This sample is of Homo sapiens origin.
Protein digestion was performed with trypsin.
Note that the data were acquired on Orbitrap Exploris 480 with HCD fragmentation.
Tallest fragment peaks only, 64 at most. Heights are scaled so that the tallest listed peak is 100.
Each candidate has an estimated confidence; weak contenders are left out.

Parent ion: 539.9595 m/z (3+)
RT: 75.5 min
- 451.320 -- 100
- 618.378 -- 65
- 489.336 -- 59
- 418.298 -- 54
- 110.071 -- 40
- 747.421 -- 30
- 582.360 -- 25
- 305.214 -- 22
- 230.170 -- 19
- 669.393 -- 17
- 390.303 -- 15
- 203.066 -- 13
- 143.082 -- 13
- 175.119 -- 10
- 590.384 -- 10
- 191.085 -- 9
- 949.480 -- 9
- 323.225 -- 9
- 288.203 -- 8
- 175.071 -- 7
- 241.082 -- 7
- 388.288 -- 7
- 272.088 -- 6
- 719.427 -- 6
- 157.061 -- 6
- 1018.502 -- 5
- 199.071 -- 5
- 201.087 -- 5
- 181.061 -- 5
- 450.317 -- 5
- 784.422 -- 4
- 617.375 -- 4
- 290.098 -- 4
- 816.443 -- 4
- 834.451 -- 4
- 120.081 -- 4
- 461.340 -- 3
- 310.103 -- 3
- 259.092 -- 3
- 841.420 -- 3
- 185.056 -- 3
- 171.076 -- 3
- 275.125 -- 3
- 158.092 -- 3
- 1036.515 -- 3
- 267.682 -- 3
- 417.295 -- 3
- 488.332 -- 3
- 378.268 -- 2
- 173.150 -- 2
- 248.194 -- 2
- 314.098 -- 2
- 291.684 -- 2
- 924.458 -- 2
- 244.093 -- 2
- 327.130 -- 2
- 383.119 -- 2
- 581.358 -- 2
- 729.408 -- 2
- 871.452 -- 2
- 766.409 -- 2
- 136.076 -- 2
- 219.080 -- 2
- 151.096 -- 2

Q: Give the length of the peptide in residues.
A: 9 residues long.

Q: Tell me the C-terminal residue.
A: Residue: lysine (K).

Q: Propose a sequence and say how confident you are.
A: [TMTpro]-LAEESDSMK[TMTpro] [very strong, 99%]

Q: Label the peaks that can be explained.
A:
mz,ion
175.071,int. SD-CO
185.056,int. SD-H2O
191.085,int. SM-CO
201.087,int. AE
203.066,int. SD
219.080,int. SM
241.082,int. EE-H2O
259.092,int. EE
272.088,int. SDS-H2O
290.098,int. SDS
291.684,y2²⁺
305.214,intact tag
390.303,a1
418.298,b1
451.320,y1
461.340,a2
489.336,b2
582.360,y2
590.384,a3
618.378,b3
669.393,y3
719.427,a4
729.408,b4-H2O
747.421,b4
766.409,y4-H2O
784.422,y4
816.443,b5-H2O
834.451,b5
871.452,y5
949.480,b6
1018.502,b7-H2O
1036.515,b7